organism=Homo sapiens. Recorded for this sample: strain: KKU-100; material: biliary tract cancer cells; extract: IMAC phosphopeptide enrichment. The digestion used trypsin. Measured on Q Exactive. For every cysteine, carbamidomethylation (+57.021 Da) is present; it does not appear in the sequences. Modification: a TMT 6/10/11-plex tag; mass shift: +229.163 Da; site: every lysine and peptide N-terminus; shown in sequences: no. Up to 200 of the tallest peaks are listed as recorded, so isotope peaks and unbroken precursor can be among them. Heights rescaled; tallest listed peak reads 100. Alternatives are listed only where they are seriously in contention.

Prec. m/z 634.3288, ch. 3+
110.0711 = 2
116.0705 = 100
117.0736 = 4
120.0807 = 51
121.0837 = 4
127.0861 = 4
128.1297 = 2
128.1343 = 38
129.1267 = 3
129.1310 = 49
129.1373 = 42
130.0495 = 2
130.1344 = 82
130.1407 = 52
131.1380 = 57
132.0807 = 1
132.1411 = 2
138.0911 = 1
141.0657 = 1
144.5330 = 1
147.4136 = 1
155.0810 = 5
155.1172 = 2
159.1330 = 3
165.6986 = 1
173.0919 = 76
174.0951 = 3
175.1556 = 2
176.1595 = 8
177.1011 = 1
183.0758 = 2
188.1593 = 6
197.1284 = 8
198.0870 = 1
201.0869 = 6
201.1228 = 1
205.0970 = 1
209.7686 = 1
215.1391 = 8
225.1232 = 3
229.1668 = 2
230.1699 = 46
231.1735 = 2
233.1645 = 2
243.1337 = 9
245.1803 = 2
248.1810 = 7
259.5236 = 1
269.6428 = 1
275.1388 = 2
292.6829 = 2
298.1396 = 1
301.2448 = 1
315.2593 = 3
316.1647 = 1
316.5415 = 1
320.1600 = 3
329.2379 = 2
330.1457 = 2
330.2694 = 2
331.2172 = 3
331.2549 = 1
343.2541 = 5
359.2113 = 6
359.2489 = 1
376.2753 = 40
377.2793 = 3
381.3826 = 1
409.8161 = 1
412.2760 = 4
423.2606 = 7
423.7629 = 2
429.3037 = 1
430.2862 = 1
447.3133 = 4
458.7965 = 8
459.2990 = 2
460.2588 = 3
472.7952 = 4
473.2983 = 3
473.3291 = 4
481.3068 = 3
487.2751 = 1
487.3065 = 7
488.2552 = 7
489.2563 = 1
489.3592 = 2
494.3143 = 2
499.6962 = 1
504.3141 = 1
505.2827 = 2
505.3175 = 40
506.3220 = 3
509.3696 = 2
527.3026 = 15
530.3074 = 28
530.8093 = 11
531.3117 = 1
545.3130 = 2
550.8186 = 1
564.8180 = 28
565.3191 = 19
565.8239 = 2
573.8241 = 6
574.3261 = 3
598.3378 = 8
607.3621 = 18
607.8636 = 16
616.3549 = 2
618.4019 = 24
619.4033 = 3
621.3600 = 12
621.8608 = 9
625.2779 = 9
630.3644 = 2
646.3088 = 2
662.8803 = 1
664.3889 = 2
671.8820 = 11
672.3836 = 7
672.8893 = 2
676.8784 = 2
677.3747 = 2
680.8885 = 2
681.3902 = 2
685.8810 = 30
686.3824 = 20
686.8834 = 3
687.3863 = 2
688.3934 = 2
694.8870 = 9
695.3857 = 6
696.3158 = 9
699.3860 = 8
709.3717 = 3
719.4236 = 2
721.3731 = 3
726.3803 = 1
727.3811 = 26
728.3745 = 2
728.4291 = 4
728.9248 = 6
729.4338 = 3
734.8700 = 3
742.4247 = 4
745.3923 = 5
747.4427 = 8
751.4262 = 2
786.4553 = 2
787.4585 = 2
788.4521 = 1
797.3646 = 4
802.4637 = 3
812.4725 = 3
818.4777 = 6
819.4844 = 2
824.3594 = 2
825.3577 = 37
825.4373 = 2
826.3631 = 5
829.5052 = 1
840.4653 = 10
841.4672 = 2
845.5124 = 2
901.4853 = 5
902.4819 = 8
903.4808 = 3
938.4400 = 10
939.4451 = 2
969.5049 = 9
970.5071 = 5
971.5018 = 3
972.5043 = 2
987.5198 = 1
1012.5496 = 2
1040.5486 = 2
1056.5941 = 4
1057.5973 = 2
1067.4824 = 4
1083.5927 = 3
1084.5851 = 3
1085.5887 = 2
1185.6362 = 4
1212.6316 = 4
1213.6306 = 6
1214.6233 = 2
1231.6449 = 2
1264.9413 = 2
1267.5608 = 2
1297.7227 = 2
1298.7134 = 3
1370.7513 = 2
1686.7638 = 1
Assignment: EEKVDS[Phospho]IELFGP
Reliability: near certain
Mass error: +0.5 ppm
Matched intensity: 56%
Organism: Homo sapiens
Observed mass: 1899.965 Da
Residues whose order the peaks leave open: S6-E8
Fragment ions: y(1) 116.07; y(1) M+1 117.07; immonium F 120.08; immonium F M+1 121.08; tag reporter 128.13; tag reporter 128.13; tag reporter 129.13; tag reporter 129.13; tag reporter 129.14; tag reporter 130.13; tag reporter 130.14; tag reporter 131.14; tag reporter M+1 132.14; y(2)-H2O 155.08; y(2) 173.09; y(2) M+1 174.10; cleaved tag 230.17; cleaved tag M+1 231.17; y(3) 320.16; a(1) 331.22; b(1) 359.21; b(3)^2 423.26; b(3)^2 M+1 423.76; a(2) 460.26; b(4)^2 472.80; b(4)^2 M+1 473.30; b(2) 488.26; b(2) M+1 489.26; b(5)^2 530.31; b(5)^2 M+1 530.81; b(5)^2 M+2 531.31; b(6)-H3PO4^2 564.82; b(6)-H3PO4^2 M+1 565.32; b(6)-H3PO4^2 M+2 565.82; b(7)-H3PO4^2 621.36; b(7)-H3PO4^2 M+1 621.86; b(8)-H3PO4^2 685.88; b(8)-H3PO4^2 M+1 686.38; b(8)-H3PO4^2 M+2 686.88; b(8)-H3PO4^2 M+3 687.39; b(8)^2 734.87; b(9)-H3PO4^2 742.42; y(7)-H2O 824.36; b(3) 845.51; b(8)-H3PO4 1370.75